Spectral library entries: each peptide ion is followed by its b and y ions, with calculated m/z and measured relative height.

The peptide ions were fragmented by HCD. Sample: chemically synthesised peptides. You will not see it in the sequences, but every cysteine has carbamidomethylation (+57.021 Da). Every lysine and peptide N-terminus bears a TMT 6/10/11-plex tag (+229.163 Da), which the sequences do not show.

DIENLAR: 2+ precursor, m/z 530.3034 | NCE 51
picco 175.119 int. 1000 <y1>
picco 246.156 int. 110 <y2>
picco 345.197 int. 900 <b1>
picco 359.240 int. 50 <y3>
picco 458.281 int. 380 <b2>
picco 473.283 int. 110 <y4>
picco 587.324 int. 460 <b3>
picco 602.326 int. 30 <y5>
picco 701.367 int. 250 <b4>
picco 715.410 int. 110 <y6>

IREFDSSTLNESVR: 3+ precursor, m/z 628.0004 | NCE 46
picco 175.119 int. 1000 <y1>
picco 250.181 int. 220 <b2^2>
picco 274.187 int. 140 <y2>
picco 314.703 int. 170 <b3^2>
picco 343.254 int. 280 <b1>
picco 361.219 int. 430 <y3>
picco 388.237 int. 70 <b4^2>
picco 445.750 int. 640 <b5^2>
picco 489.266 int. 90 <b6^2>
picco 490.262 int. 160 <y4>
picco 499.355 int. 40 <b2>
picco 532.782 int. 160 <b7^2>
picco 583.306 int. 160 <b8^2>
picco 604.305 int. 330 <y5>
picco 628.398 int. 70 <b3>
picco 639.848 int. 40 <b9^2>
picco 696.870 int. 80 <b10^2>
picco 717.389 int. 200 <y6>
picco 818.437 int. 90 <y7>
picco 890.493 int. 190 <b5>
picco 905.469 int. 60 <y8>
picco 977.525 int. 20 <b6>
picco 992.501 int. 170 <y9>
picco 1064.557 int. 40 <b7>
picco 1107.528 int. 30 <y10>
picco 1165.605 int. 50 <b8>
picco 1254.596 int. 20 <y11>
picco 1383.639 int. 20 <y12>

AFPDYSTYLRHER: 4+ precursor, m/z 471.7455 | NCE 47
picco 175.119 int. 330 <y1>
picco 221.114 int. 10 <y3^2>
picco 301.207 int. 1000 <b1>
picco 304.162 int. 60 <y2>
picco 355.706 int. 30 <y5^2>
picco 437.238 int. 50 <y6^2>
picco 441.220 int. 130 <y3>
picco 448.276 int. 760 <b2>
picco 487.762 int. 40 <y7^2>
picco 531.278 int. 70 <y8^2>
picco 612.810 int. 30 <y9^2>
picco 660.355 int. 170 <b4>

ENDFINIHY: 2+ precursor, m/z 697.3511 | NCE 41
picco 319.140 int. 240 <y2>
picco 359.213 int. 90 <b1>
picco 473.256 int. 70 <b2>
picco 588.283 int. 1000 <b3>
picco 735.351 int. 570 <b4>
picco 848.435 int. 220 <b5>
picco 962.478 int. 310 <b6>
picco 1075.562 int. 20 <b7>

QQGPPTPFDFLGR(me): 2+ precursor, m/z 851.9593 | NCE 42
picco 189.135 int. 500 <y1>
picco 246.156 int. 100 <y2>
picco 358.229 int. 980 <b1>
picco 359.240 int. 110 <y3>
picco 433.232 int. 20 <y7^2>
picco 486.287 int. 570 <b2>
picco 506.309 int. 1000 <y4>
picco 543.309 int. 670 <b3>
picco 621.336 int. 80 <y5>
picco 640.362 int. 130 <b4>
picco 768.404 int. 30 <y6>
picco 838.462 int. 280 <b6>
picco 865.457 int. 170 <y7>
picco 966.504 int. 30 <y8>
picco 1063.557 int. 100 <y9>
picco 1160.610 int. 90 <y10>
picco 1197.610 int. 100 <b9>
picco 1217.631 int. 110 <y11>
picco 1345.690 int. 40 <y12>

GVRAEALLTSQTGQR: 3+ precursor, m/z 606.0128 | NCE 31
picco 175.119 int. 523 <y1>
picco 271.684 int. 250 <b3^2>
picco 303.178 int. 23 <y2>
picco 307.203 int. 45 <b4^2>
picco 360.199 int. 114 <y3>
picco 371.724 int. 682 <b5^2>
picco 386.260 int. 45 <b2>
picco 389.196 int. 45 <y7^2>
picco 407.243 int. 227 <b6^2>
picco 445.738 int. 23 <y8^2>
picco 461.247 int. 250 <y4>
picco 463.785 int. 432 <b7^2>
picco 520.327 int. 659 <b8^2>
picco 570.851 int. 477 <b9^2>
picco 589.305 int. 250 <y5>
picco 614.367 int. 227 <b10^2>
picco 676.337 int. 591 <y6>
picco 678.396 int. 477 <b11^2>
picco 728.920 int. 318 <b12^2>
picco 742.441 int. 45 <b5>
picco 757.430 int. 227 <b13^2>
picco 777.385 int. 1000 <y7>
picco 813.478 int. 91 <b6>
picco 821.460 int. 432 <b14^2>
picco 890.469 int. 477 <y8>
picco 926.562 int. 136 <b7>
picco 1003.553 int. 205 <y9>
picco 1039.646 int. 114 <b8>
picco 1074.590 int. 318 <y10>
picco 1203.633 int. 45 <y11>
picco 1227.726 int. 45 <b10>
picco 1274.670 int. 91 <y12>

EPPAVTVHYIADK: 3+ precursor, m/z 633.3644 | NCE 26
picco 359.213 int. 127 <b1>
picco 376.276 int. 228 <y1>
picco 488.277 int. 506 <y6^2>
picco 491.303 int. 190 <y2>
picco 530.803 int. 1000 <b8^2>
picco 537.811 int. 51 <y7^2>
picco 562.340 int. 506 <y3>
picco 588.335 int. 38 <y8^2>
picco 612.335 int. 759 <b9^2>
picco 624.355 int. 63 <b4>
picco 668.877 int. 266 <b10^2>
picco 675.424 int. 456 <y4>
picco 704.395 int. 101 <b11^2>
picco 723.424 int. 51 <b5>
picco 761.909 int. 51 <b12^2>
picco 770.440 int. 89 <y12^2>
picco 824.472 int. 76 <b6>
picco 838.487 int. 253 <y5>
picco 923.540 int. 203 <b7>
picco 975.546 int. 63 <y6>

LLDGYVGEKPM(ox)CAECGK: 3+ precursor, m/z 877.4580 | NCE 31
picco 343.254 int. 439 <b1>
picco 376.276 int. 286 <y1>
picco 433.297 int. 99 <y2>
picco 456.338 int. 231 <b2>
picco 571.365 int. 1000 <b3>
picco 593.328 int. 176 <y3>
picco 599.267 int. 99 <y8^2>
picco 628.387 int. 88 <b4>
picco 717.424 int. 813 <b9^2>
picco 722.370 int. 154 <y4>
picco 765.950 int. 55 <b10^2>
picco 777.896 int. 176 <y9^2>
picco 791.450 int. 363 <b5>
picco 793.408 int. 110 <y5>
picco 870.928 int. 110 <y11^2>
picco 890.518 int. 275 <b6>
picco 920.462 int. 165 <y12^2>
picco 947.540 int. 99 <b7>
picco 953.438 int. 143 <y6>
picco 1019.523 int. 121 <b14^2>
picco 1030.504 int. 681 <y14^2>
picco 1076.583 int. 275 <b8>
picco 1088.018 int. 132 <y15^2>
picco 1144.560 int. 253 <y16^2>
picco 1197.526 int. 297 <y8>

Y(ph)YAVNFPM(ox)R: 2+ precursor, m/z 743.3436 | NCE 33
picco 175.119 int. 840 <y1>
picco 419.207 int. 460 <y3>
picco 473.200 int. 620 <b1>
picco 566.276 int. 270 <y4>
picco 636.263 int. 280 <b2>
picco 680.318 int. 250 <y5>
picco 707.300 int. 690 <b3>
picco 779.387 int. 130 <y6>
picco 806.369 int. 750 <b4>
picco 850.424 int. 80 <y7>
picco 920.412 int. 1000 <b5>
picco 1013.487 int. 130 <y8>
picco 1067.480 int. 990 <b6>

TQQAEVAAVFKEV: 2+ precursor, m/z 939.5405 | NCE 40
picco 331.218 int. 580 <b1>
picco 459.276 int. 540 <b2>
picco 587.335 int. 630 <b3>
picco 604.387 int. 400 <y3>
picco 658.372 int. 420 <b4>
picco 751.455 int. 630 <y4>
picco 787.415 int. 1000 <b5>
picco 816.480 int. 80 <b11^2>
picco 850.524 int. 240 <y5>
picco 881.001 int. 90 <b12^2>
picco 886.483 int. 630 <b6>
picco 921.561 int. 260 <y6>
picco 957.520 int. 660 <b7>
picco 992.598 int. 240 <y7>
picco 1028.557 int. 600 <b8>
picco 1091.666 int. 170 <y8>
picco 1127.626 int. 290 <b9>
picco 1274.694 int. 110 <b10>
picco 1291.746 int. 120 <y10>